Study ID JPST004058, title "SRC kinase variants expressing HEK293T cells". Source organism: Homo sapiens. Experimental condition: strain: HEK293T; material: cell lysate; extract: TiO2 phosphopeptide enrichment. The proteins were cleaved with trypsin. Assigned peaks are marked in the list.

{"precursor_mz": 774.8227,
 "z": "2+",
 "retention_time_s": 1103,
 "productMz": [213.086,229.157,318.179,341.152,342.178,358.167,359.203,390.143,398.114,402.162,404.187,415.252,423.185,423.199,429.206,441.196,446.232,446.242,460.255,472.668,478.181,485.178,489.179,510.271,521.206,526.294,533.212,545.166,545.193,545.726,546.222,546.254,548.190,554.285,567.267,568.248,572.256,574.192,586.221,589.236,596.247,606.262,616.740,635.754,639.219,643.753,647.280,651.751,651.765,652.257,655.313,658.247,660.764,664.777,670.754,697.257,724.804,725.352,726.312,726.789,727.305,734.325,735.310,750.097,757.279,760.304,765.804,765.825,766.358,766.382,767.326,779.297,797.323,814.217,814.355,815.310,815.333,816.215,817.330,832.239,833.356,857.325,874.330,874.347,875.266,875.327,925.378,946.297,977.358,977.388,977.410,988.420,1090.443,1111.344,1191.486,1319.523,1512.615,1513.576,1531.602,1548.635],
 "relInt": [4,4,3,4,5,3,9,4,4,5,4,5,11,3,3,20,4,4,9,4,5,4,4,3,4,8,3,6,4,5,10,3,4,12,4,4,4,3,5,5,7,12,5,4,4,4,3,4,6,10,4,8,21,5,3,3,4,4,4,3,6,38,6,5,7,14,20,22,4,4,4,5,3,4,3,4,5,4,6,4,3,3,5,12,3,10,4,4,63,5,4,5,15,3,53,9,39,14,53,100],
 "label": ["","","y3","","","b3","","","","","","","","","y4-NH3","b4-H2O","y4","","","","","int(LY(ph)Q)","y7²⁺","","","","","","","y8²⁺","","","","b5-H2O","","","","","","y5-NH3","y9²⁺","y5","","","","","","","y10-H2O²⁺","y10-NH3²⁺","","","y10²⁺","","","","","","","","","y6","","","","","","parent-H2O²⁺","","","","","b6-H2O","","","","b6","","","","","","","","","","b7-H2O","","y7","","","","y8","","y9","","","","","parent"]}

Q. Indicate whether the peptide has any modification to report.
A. Yes, namely phosphorylation on Y6 and carbamidomethylation on C8.

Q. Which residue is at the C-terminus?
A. It is lysine (K).

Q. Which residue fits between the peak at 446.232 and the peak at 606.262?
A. A difference of 160.030 is observed; it matches cysteine (C) with carbamidomethylation, residue mass 160.031.

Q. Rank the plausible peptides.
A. EVETLY(ph)QC(cam)QGNK
ID confidence: 0.99
Other candidates: nothing close

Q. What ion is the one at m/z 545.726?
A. Peak at m/z 545.726, assigned y8²⁺: the last 8 residues (LYQCQGNK), charge 2+.